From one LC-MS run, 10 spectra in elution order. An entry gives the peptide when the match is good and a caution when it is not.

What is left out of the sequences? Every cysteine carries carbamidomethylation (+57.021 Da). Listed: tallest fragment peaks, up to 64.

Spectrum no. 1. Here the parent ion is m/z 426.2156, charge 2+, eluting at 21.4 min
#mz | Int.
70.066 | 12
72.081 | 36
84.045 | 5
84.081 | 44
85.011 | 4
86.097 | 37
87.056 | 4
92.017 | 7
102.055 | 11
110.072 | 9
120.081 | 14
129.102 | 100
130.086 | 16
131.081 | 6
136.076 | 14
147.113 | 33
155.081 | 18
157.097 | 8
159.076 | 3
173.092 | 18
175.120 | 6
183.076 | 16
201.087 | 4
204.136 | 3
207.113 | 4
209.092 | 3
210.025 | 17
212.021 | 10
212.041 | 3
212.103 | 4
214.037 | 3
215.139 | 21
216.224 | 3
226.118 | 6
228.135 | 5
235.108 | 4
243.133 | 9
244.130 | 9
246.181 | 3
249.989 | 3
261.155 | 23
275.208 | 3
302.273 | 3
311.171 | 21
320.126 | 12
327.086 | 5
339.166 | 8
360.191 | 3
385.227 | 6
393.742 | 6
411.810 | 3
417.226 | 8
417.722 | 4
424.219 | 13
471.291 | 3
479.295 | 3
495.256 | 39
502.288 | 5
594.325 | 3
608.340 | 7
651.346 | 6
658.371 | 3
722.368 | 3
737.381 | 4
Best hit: EAGVAYNK
P(correct): 98%
Bond coverage: 6 of 7
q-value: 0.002
Protein match: Dihydrolipoyl dehydrogenase (GCSL, D8LBF4)
Position in protein: 405-412
Neutral mass: 850.417 Da
Explained peaks:
y1	147.113
y2	261.155
y3	424.219
y4	495.256
y5	594.325
y6	651.346
b2	201.087
y1-H2O	129.102
y1-NH3	130.086
y2-NH3	244.130
b2-H2O	183.076
b4-H2O	339.166
a1	102.055
a2	173.092
internal AGV	228.135
Imm-V	72.081
Imm-E-H2O	84.045
Imm-K-NH3	84.081
Imm-N	87.056
Imm-Y	136.076

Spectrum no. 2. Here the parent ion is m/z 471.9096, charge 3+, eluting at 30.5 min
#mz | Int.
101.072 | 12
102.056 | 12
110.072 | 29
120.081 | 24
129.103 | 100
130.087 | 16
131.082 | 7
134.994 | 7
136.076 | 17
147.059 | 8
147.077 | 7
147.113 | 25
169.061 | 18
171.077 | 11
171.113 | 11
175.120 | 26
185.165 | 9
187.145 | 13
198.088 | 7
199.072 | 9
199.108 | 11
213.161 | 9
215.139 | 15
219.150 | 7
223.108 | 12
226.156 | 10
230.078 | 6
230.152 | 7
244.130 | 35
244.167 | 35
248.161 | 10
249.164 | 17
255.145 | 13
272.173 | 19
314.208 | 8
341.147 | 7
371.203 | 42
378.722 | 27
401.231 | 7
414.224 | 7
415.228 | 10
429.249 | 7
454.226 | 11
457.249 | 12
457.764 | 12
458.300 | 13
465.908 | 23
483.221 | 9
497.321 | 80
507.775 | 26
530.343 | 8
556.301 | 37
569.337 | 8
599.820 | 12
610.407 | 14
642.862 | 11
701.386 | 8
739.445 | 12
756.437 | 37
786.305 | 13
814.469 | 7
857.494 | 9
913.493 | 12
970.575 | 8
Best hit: QSSPTCE[Methyl]LPKPR
P(correct): 95%
Bond coverage: 8 of 11
Protein match: Uncharacterized protein (Esi_0387_0026, D7FZS9)
Position in protein: 46-57
Neutral mass: 1412.707 Da
Explained peaks:
y1	175.120
y2	272.173
y4	497.321
y4 2+	249.164
y5	610.407
y7	913.493
y7 2+	457.249
y8 2+	507.775
y9 2+	556.301
y9 3+	371.203
y10 2+	599.820
y2-NH3	255.145
b2-H2O	198.088
b2-NH3	199.072
b5-H2O	483.221
b7-H2O	786.305
a1	101.072
prec-H2O 3+	465.908

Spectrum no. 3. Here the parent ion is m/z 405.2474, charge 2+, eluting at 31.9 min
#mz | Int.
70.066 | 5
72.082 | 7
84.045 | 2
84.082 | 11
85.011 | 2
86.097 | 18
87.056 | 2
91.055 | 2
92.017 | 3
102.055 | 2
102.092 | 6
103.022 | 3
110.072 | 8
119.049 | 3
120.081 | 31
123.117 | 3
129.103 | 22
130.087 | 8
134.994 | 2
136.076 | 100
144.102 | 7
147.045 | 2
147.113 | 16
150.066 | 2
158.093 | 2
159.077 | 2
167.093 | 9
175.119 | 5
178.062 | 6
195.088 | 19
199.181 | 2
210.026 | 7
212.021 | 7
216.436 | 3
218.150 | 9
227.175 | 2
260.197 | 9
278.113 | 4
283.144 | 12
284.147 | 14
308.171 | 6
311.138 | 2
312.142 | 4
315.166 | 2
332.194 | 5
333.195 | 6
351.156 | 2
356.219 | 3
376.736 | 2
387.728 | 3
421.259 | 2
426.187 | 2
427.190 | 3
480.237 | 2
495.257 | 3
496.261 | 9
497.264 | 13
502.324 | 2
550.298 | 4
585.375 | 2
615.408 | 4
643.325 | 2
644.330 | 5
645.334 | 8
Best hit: GHLLELK
P(correct): 75%
Other candidates: GHLEILK (prob. 10%)
Different peptides fit this precursor.
Neutral mass: 808.480 Da
Explained peaks (best match):
y1	147.113
y2	260.197
y4	502.324
y5	615.408
y6 2+	376.736
b2	195.088
b3	308.171
b4	421.259
b5	550.298
b6 2+	332.194
y1-H2O	129.103
y1-NH3	130.087
a2	167.093
internal LLE	356.219
Imm-E-H2O	84.045
Imm-K-NH3	84.082
Imm-L/I	86.097
Imm-E	102.055
Imm-H	110.072

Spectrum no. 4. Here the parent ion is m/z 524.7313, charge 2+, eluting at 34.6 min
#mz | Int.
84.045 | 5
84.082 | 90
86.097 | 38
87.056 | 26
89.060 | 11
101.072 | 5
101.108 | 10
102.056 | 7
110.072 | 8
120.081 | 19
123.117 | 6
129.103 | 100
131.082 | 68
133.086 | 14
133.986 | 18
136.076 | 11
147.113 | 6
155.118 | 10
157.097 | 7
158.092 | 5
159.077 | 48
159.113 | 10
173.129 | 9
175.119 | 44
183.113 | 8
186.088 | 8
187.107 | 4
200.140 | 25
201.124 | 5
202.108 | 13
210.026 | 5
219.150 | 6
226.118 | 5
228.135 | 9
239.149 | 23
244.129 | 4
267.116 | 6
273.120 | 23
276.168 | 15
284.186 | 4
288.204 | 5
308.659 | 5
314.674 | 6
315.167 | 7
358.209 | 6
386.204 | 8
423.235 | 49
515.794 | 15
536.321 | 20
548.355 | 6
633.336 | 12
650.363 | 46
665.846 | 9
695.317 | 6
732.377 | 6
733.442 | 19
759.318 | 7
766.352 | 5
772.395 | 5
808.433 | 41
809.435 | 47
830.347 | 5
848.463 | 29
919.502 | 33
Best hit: no confident match
Neutral mass: 1047.448 Da

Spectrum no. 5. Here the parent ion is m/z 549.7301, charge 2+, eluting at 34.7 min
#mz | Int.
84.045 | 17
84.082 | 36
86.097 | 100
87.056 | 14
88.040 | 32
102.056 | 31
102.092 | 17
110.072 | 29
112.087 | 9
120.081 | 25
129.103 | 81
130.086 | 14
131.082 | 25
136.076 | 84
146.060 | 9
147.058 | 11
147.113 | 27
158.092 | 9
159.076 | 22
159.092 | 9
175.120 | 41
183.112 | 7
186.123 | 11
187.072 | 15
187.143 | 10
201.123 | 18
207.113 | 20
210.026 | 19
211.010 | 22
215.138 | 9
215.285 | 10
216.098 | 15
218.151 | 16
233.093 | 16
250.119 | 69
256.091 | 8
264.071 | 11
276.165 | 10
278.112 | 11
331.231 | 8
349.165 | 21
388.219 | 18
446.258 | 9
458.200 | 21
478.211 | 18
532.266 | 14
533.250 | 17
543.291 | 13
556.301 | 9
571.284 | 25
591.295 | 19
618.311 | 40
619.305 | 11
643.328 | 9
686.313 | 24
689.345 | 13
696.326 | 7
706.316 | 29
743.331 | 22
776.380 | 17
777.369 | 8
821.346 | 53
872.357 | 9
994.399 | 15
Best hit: NYDDLECR[Methyl]
P(correct): 75%
Neutral mass: 1097.446 Da
Explained peaks:
y2	349.165
y3	478.211
y4	591.295
y5	706.316
y6	821.346
b2	278.112
a1	87.056
a2	250.119
Imm-E-H2O	84.045
Imm-L/I	86.097
Imm-D	88.040
Imm-E	102.056
Imm-Y	136.076

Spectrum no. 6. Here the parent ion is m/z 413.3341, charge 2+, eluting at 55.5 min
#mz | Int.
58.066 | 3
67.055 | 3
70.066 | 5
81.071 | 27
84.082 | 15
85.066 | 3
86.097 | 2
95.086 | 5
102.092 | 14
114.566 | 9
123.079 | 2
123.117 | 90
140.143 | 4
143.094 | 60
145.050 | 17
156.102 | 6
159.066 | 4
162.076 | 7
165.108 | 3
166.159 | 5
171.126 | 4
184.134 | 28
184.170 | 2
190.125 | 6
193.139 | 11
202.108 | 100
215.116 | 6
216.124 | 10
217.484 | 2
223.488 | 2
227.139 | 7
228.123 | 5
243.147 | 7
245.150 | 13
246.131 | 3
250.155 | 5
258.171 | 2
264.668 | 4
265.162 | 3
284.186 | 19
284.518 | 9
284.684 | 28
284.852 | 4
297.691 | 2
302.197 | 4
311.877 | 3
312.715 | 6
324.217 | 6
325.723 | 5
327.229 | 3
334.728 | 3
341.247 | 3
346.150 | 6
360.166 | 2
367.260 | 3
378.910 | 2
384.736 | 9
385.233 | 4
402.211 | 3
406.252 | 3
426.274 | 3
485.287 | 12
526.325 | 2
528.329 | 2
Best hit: unassigned
Neutral mass: 824.654 Da

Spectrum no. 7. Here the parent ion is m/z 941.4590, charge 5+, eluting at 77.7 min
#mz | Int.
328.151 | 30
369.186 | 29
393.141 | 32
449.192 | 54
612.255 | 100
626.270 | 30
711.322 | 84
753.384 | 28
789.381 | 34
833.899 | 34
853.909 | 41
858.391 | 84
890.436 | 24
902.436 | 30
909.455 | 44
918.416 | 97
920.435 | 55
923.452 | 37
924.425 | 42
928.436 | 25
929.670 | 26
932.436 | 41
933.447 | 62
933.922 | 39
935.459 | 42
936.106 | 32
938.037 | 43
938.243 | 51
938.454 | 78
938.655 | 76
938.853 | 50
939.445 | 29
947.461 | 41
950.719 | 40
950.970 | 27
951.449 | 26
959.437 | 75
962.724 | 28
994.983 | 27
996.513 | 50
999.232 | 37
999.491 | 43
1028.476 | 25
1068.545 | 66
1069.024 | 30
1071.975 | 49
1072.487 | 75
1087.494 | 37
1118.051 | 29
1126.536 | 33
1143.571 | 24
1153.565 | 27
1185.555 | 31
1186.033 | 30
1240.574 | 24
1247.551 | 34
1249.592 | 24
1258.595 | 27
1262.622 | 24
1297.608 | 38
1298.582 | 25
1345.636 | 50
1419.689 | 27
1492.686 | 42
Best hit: unidentified
Neutral mass: 4702.259 Da

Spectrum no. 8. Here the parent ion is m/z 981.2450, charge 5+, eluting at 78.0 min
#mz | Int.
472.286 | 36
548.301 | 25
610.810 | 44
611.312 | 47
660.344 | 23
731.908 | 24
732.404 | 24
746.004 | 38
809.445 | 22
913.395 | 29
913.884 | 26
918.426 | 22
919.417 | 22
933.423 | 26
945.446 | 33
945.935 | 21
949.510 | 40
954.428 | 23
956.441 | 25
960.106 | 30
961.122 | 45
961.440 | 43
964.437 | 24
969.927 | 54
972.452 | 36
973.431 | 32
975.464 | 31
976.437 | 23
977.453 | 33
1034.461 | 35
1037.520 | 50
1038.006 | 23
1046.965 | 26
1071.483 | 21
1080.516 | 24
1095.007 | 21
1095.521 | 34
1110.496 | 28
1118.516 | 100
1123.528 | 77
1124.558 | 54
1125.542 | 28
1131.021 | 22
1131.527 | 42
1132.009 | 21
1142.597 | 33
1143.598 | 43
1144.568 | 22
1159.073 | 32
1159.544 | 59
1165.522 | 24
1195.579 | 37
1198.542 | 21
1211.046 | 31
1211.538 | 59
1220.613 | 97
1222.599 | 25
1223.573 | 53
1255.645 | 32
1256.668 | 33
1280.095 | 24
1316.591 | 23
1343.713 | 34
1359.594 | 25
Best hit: no reliable match
Neutral mass: 4901.189 Da

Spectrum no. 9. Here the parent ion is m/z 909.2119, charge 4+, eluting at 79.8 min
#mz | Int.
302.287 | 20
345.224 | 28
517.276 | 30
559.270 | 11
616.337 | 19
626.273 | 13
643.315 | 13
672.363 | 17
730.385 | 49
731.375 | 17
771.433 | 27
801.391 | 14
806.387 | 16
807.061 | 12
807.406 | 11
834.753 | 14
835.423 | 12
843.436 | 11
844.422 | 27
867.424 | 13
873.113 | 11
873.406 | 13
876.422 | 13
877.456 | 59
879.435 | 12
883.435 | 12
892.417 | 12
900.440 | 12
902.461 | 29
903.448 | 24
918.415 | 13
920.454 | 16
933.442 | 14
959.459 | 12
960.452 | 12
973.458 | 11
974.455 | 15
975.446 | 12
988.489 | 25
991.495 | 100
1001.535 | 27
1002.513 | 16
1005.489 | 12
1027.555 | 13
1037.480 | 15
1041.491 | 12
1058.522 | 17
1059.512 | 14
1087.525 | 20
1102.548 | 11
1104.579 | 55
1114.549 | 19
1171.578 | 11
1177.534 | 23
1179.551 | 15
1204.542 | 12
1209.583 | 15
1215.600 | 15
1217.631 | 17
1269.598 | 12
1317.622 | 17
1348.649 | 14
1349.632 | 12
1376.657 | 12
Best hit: VDDKTIVMVVDSGDDDRKSGAVNILNFNVGDGLR
P(correct): 90%
Bond coverage: 15 of 33
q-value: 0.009
Protein match: Thylakoid lumen 15.0 kDa protein (oec?, D8LD75)
Position in protein: 166-199
Neutral mass: 3632.818 Da
Explained peaks:
y3	345.224
y5	517.276
y6	616.337
y7	730.385
y8	877.456
y9	991.495
y10	1104.579
y23 3+	807.061
b5	559.270
b6	672.363
b7	771.433
b8	902.461
b9	1001.535
b21 2+	1102.548
b23 3+	806.387
y9-NH3	974.455
b12-NH3 2+	643.315

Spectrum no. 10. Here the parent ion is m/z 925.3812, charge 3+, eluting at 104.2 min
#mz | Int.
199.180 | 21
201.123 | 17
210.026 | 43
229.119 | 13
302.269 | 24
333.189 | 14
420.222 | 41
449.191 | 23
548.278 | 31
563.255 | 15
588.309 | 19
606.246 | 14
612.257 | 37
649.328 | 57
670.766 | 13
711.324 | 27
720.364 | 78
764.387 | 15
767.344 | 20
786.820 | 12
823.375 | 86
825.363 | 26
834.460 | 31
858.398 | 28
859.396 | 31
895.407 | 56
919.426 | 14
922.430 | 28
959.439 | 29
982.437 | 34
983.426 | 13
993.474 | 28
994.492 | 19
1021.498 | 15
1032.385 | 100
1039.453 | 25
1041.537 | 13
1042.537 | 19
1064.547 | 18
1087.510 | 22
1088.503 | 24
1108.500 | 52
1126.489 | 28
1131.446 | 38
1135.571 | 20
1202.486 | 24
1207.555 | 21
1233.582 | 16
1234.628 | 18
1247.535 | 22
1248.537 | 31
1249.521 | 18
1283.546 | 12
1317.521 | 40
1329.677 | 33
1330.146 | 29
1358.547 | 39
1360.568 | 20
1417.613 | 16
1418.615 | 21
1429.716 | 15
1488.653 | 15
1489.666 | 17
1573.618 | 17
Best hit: no peptide assigned
Neutral mass: 2773.122 Da

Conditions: Species sampled: Ectocarpus siliculosus. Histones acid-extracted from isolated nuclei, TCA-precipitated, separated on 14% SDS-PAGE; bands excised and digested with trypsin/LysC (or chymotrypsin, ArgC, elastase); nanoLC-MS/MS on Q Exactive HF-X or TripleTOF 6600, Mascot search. Experimental condition: strain: Ec32; material: histones from isolated nuclei; extract: acid-extracted histones, SDS-PAGE gel band, protease digest. Protease used: trypsin. Instrument and fragmentation method: Q Exactive HF-X, HCD.